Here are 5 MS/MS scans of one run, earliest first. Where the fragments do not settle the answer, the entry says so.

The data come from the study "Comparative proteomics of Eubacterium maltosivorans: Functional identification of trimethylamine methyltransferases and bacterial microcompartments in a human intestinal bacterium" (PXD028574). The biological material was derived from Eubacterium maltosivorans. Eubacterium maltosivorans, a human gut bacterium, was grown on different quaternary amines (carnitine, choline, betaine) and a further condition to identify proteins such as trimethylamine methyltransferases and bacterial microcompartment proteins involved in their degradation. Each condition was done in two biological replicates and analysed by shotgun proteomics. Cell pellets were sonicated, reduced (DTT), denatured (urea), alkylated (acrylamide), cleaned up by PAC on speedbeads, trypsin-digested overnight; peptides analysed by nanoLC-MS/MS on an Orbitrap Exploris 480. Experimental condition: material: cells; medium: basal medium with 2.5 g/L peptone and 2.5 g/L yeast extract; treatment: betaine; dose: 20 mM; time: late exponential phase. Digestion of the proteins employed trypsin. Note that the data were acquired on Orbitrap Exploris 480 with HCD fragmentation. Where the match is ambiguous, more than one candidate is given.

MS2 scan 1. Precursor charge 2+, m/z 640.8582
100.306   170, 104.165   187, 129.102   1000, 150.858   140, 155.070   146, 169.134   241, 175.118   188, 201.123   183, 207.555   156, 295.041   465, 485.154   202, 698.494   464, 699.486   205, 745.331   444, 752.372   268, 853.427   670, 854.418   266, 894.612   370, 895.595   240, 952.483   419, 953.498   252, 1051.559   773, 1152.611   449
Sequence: KTVVTGIEMFR
Confidence: highly likely
Modified residues: none; Formula: C57H97N15O16S; Precursor error: +4.7 ppm; Matched intensity: 35%; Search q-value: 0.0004; From protein: Elongation factor Tu (tuf, A0A2A5TGZ6)
What each peak is: 175.118 is y1 | 752.372 is y6 | 853.427 is y7 | 952.483 is y8 | 1051.559 is y9 | 1152.611 is y10

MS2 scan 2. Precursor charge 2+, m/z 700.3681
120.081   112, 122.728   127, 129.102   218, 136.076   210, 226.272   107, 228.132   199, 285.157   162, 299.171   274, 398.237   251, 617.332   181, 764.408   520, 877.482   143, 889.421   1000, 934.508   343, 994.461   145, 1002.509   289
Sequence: INAVIPYYGYAR
Confidence: highly likely
Modified residues: none; Formula: C67H98N16O17; Precursor error: -5.7 ppm; Matched intensity: 64%; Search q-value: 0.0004; From protein: Ribose-phosphate pyrophosphokinase (prs, A0A4P9C7J1)
What each peak is: 136.076 is Imm-Y | 228.132 is b2 | 285.157 is internal-NAV | 299.171 is b3 | 398.237 is b4 | 889.421 is y7 | 934.508 is b8 | 1002.509 is y8

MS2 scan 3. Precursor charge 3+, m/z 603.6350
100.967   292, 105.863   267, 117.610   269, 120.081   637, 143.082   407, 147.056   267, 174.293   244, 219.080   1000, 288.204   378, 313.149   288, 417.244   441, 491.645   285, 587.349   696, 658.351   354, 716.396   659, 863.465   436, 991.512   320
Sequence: SMVPSGASTGAFEAVELR
Confidence: highly likely
Modified residues: none; Formula: C77H125N21O27S; Precursor error: +3.2 ppm; Matched intensity: 67%; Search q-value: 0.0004; From protein: Enolase (eno, A0A4P9C965)
What each peak is: 120.081 is Imm-F | 219.080 is b2 | 288.204 is y2 | 313.149 is internal-PSGA | 417.244 is y3 | 587.349 is y5 | 716.396 is y6 | 863.465 is y7 | 991.512 is y9

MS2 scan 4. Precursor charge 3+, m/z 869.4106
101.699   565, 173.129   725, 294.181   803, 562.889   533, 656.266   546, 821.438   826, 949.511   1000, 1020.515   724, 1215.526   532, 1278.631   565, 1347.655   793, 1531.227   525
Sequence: TVAEMPAEQEEIEEAQEEGVIFK
Confidence: about even
What each peak is: 173.129 is a2 | 294.181 is y2 | 821.438 is y7 | 949.511 is y8 | 1215.526 is b11 | 1278.631 is y11

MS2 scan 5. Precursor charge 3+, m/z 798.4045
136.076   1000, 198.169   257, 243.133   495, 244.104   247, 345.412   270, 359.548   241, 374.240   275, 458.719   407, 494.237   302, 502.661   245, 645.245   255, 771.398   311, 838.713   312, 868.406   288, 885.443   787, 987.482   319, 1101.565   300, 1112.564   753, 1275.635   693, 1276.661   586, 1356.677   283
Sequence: IEEYLGQTAIYGGINSFYNLK
Confidence: highly likely
Modified residues: none; Formula: C111H165N25O34; Precursor error: -1.4 ppm; Matched intensity: 57%; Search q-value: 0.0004; From protein: Enolase (eno, A0A4P9C965)
What each peak is: 136.076 is Imm-Y | 243.133 is b2 | 374.240 is y3 | 771.398 is y6 | 868.406 is y7-NH3 | 885.443 is y7 | 987.482 is b9-H2O | 1112.564 is y10 | 1275.635 is y11